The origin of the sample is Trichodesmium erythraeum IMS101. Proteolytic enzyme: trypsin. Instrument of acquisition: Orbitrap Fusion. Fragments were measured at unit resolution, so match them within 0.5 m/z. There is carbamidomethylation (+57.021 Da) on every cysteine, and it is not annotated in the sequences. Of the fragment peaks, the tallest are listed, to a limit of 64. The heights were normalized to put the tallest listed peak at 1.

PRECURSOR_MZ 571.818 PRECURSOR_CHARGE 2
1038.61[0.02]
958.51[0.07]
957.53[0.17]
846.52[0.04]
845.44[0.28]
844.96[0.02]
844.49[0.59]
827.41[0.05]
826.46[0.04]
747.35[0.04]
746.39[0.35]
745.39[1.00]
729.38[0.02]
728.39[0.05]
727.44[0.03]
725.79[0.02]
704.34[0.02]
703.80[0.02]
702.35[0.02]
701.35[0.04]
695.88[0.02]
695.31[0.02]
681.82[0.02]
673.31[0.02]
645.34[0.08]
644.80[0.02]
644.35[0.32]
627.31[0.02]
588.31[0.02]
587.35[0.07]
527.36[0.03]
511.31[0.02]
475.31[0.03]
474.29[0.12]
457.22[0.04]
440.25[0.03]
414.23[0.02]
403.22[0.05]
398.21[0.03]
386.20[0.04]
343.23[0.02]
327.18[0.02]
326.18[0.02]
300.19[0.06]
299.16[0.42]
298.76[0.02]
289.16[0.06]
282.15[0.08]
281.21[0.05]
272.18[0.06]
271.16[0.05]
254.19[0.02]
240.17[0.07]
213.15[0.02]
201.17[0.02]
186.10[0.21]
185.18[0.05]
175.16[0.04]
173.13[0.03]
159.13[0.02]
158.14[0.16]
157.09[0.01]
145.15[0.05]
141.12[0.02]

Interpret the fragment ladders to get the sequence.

Precursor at m/z 571.818 and 2+, hence neutral mass 1141.621 Da.

y ions: C-terminus first, starting mass water plus a proton (19.018):
y1 175.16: +156.14 = R
y2 289.16: +114.00 = N
y3 403.22: +114.06 = N
y4 474.29: +71.07 = A
y5 587.35: +113.06 = L/I
y6 644.35: +57.00 = G
y7 745.39: +101.04 = T
y8 844.49: +99.10 = V
y9 957.53: +113.04 = L/I
The last y ion falls 185.10 short of MH+, which corresponds to tentatively A + N, or G + K/Q, order unknown

Take a proton (1.007) as the start and read the b series from the N-terminus:
b2 186.10: +185.09 = tentatively A + N, or G + K/Q, order unknown
b3 299.16: +113.06 = L/I
b4 398.21: +99.05 = V

What the steps support is [gap 185.09]LVTGLANNR; they leave the rest open. Read L as L or I.

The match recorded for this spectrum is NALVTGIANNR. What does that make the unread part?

185.09 Da is NA, whose residues add up to 185.080.
Whole peptide: calculated 1141.620 Da, measured 1141.621.

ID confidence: almost certain
Annotated peaks:
175.16 → y1 +R
289.16 → y2 +N
403.22 → y3 +N
474.29 → y4 +A
587.35 → y5 +I
644.35 → y6 +G
745.39 → y7 +T
844.49 → y8 +V
957.53 → y9 +L
186.10 → b2 +NA
299.16 → b3 +L
398.21 → b4 +V
272.18 → y2-17
386.20 → y3-17
457.22 → y4-17
627.31 → y6-17
727.44 → y7-18
728.39 → y7-17
827.41 → y8-17
281.21 → b3-18
282.15 → b3-17
158.14 → a2 or y1-17
475.31 → y4 M+1
588.31 → y5 M+1
729.38 → y7-17 M+1
746.39 → y7 M+1
958.51 → y9 M+1